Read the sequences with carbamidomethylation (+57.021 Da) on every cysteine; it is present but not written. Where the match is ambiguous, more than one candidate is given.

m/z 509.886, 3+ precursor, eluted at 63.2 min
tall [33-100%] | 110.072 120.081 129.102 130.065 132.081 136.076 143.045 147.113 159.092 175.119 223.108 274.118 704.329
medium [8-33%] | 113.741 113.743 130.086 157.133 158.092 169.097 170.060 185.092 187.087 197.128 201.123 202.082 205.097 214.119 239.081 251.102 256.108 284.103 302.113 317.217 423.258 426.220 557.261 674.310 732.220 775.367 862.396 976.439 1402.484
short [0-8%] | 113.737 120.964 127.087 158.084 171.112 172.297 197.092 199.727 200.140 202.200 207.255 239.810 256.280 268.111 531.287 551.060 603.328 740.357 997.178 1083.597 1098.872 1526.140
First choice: DWSYNSAFMNHR
P(correct): 98%
Lower-ranked matches: -
Molecular formula: C67H90N20O20S
Theoretical neutral mass: 1526.6361 Da
Matched intensity: 52%
Backbone bonds with an ion: 8 of 11
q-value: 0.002
Order not fixed by the main ion series: D1-W2, S3-Y4, N10-H11
Peaks accounted for: 223.108 is int(SY-CO), 274.118 is a2, 136.076 is imm Y, 120.081 is imm F, 704.329 is y5, 175.119 is y1, 159.092 is imm W, 110.072 is imm H, 557.261 is y4, 976.439 is y8, 775.367 is y6, 862.396 is y7, 202.082 is int(NS), 302.113 is b2, 284.103 is b2-H2O, 426.220 is y3, 251.102 is int(SY), 158.092 is y1-NH3

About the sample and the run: Protein cleavage by trypsin. MS instrument: Q Exactive.